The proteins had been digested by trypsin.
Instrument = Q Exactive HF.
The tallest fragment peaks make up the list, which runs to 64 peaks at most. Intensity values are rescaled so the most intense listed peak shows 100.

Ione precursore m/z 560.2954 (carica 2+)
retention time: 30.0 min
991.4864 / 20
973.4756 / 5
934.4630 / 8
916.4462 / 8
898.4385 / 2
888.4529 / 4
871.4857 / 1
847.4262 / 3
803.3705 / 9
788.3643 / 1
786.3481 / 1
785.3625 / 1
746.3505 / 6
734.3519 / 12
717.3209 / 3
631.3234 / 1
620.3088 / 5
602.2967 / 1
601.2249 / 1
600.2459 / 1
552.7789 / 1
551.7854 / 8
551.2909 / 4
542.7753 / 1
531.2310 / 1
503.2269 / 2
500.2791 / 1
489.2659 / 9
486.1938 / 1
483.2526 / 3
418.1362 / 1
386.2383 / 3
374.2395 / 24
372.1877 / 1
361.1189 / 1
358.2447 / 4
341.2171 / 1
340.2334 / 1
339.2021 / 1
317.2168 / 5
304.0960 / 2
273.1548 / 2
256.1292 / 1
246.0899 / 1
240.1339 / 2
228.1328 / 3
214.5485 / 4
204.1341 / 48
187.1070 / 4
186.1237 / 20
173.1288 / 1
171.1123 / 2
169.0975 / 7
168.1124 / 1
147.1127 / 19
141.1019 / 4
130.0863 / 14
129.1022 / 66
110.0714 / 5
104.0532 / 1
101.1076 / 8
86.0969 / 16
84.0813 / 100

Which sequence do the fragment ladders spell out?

From precursor m/z 560.2954 and charge 2+, the neutral mass comes to 1118.576 Da.

Series: y; read from: C-terminus; start: water plus a proton (19.018):
y1 147.1127: +128.0949 = K
y2 204.1341: +57.0214 = G
y3 317.2168: +113.0827 = L/I
y4 374.2395: +57.0227 = G
y5 489.2659: +115.0264 = D
y6 620.3088: +131.0429 = M
y7 734.3519: +114.0431 = N
y8 847.4262: +113.0743 = L/I
y9 934.4630: +87.0368 = S
y10 991.4864: +57.0234 = G
The whole peptide (MH+) lies 128.10 above the last y ion, matching K

b ladder, read from the N-terminal end, beginning with a proton (1.007):
b2 186.1237: +185.1164 = a gap (could be G + K, in either order)
b3 273.1548: +87.0311 = S
b4 386.2383: +113.0835 = L/I
b5 500.2791: +114.0408 = N
b6 631.3234: +131.0443 = M
b7 746.3505: +115.0271 = D
b8 803.3705: +57.0200 = G
b9 916.4462: +113.0757 = L/I
b10 973.4756: +57.0294 = G
Interval from the last b ion to the full peptide (MH+ less H2O): 128.10 = K

The sequence assigned to this spectrum is KGSINMDGLGK, and its computed mass is 1118.575 Da. Caveat: nothing in these steps tells L from I.

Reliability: 0.99
Peak identities:
ion	m/z
K-NH3 immonium	84.0813
y1-H2O	129.1022
y2	204.1341
y4	374.2395
y10	991.4864
b2	186.1237
y1	147.1127
L/I immonium	86.0969
y1-NH3	130.0863
y7	734.3519
b8	803.3705
y5	489.2659
a1	101.1076
y9	934.4630
prec-NH3²⁺	551.7854
b9	916.4462
b2-NH3	169.0975
b7	746.3505
b10	973.4756
y6	620.3088
y3	317.2168
y2-NH3	187.1070
a4	358.2447
prec-H2O²⁺	551.2909
y8	847.4262
b5-NH3	483.2526
b4	386.2383
internal-IN	228.1328
y7-NH3	717.3209
b3	273.1548
internal-GL	171.1123
b9-H2O	898.4385
internal-MDG	304.0960
internal-NMD	361.1189
b8-NH3	786.3481
b6	631.3234
internal-NMDG	418.1362
internal-GSIN	372.1877
b2-H2O	168.1124
M immonium	104.0532
internal-NM	246.0899
b3-NH3	256.1292
b5	500.2791
b8-H2O	785.3625
y6-H2O	602.2967